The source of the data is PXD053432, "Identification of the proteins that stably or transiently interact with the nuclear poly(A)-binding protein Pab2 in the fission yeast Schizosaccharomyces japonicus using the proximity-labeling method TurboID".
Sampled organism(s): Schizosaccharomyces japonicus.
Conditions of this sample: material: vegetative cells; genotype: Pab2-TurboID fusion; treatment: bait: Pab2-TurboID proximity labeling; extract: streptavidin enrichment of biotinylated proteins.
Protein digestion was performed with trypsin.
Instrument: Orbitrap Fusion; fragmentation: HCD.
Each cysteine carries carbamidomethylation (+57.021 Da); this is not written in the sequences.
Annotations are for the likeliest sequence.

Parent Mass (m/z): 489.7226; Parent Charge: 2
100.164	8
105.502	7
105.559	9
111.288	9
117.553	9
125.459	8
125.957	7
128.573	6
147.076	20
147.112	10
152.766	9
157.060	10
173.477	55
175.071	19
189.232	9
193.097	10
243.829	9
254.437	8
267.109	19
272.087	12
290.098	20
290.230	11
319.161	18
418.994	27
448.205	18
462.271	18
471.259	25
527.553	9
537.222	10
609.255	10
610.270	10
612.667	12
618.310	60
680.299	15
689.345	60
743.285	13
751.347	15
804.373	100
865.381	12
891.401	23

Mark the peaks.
[(147.076, "a2"), (147.112, "y1"), (157.060, "b2-H2O"), (175.071, "b2"), (272.087, "b3-H2O"), (290.098, "b3"), (319.161, "y3"), (448.205, "y4"), (618.310, "y6"), (689.345, "y7"), (804.373, "y8"), (891.401, "y9")]

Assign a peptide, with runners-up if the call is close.
SSDAGLEGDK 99%